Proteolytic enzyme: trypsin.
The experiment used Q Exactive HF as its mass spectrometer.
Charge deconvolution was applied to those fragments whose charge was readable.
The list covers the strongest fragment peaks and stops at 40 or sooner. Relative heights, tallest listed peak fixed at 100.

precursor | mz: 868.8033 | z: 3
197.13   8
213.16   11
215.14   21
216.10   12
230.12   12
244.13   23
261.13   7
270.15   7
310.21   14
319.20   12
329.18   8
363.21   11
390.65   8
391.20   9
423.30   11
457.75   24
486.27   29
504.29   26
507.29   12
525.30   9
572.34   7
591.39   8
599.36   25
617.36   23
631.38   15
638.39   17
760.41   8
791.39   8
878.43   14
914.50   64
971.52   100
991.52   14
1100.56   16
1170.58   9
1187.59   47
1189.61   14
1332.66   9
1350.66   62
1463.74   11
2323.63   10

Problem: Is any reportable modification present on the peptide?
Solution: None.

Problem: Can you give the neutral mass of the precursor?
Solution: 2603.388 Da [(m/z − 1.00728) × 3].

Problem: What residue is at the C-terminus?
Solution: Lysine, symbol K.

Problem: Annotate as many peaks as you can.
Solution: y10 (971.52) | y9 (914.50) | y13 (1350.66) | y12 (1187.59) | y10^2+ (486.27) | b5 (504.29) | b6-H2O (599.36) | y9^2+ (457.75) | b3 (244.13) | b6 (617.36) | PVLSQI internal (638.39) | y11 (1100.56) | y6 (631.38) | LPV internal (310.21) | SQ internal (216.10) | y3 (319.20) | VL internal (213.16) | LLPV internal (423.30) | y14 (1463.74) | PVLSQ internal (525.30) | b4 (391.20) | LSQ internal (329.18) | PV internal (197.13)

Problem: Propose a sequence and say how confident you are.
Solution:
  TAAFLLPVLSQIYSEGPGEALQATK, very high, 99%

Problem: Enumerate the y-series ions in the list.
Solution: y3, y6, y9, y10, y11, y12, y13 and y14.